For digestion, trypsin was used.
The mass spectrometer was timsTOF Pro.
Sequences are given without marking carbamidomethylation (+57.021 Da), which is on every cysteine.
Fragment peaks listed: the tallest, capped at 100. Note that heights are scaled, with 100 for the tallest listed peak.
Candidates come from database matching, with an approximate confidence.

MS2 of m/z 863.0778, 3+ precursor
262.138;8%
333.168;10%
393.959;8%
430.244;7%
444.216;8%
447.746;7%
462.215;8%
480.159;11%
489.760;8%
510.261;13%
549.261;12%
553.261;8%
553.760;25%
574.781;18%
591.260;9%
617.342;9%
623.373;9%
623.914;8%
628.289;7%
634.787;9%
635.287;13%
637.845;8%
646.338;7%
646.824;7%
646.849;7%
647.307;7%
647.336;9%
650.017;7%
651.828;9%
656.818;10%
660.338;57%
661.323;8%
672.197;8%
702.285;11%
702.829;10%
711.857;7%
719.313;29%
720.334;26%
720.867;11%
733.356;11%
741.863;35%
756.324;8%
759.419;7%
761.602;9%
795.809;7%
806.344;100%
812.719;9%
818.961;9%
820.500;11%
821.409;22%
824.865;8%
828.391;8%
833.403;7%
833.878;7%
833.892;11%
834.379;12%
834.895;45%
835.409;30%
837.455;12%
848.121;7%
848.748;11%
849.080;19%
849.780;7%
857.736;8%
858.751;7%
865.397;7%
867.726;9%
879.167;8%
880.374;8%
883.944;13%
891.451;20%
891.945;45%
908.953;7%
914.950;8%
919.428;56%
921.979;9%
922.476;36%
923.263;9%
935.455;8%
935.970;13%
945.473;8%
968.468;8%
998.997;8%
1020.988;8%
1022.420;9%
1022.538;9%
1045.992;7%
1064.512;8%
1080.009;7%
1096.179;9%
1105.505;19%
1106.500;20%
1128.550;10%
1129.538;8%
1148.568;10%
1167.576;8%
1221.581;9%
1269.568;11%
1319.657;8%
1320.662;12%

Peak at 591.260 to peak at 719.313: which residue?
Observed 128.053, residue mass 128.059, matched to glutamine (Q).

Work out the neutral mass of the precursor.
2586.212 Da. Working: subtract the proton mass 1.00728 from the m/z, then multiply by 3.

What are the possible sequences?
1. GPISGHPYLPEK(+43.01)YWLSQEEADK	probable, 90%

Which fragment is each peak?
y2+ 262.138 | y3+ 333.168 | y4+ 462.215 | y5+ 591.260 | y6+ 719.313 | y7+ 806.344 | y8+ 919.428 | y9+ 1105.505 | y9++ 553.261 | y10++ 634.787 | y11++ 720.334 | y13++ 833.403 | b7+ 646.338 | b9+ 922.476 | b10++ 510.261 | b11+ 1148.568 | b11++ 574.781 | b12+ 1319.657 | b12++ 660.338 | b13++ 741.863 | b14++ 834.895 | b15++ 891.451 | b17++ 998.997 | y4-H2O+ 444.216 | y6-NH3+ 702.285 | y13-NH3++ 824.865 | y17-NH3++ 1080.009 | b12-NH3++ 651.828 | b13-NH3++ 733.356 | y10++ iso1 635.287 | y9+ iso1 1106.500 | b12+ iso1 1320.662

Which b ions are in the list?
b7, b9, b10, b11, b12, b13, b14, b15 and b17.

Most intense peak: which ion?
The signal at m/z 806.344 is annotated y7+: the last 7 residues (SQEEADK), charge 1+.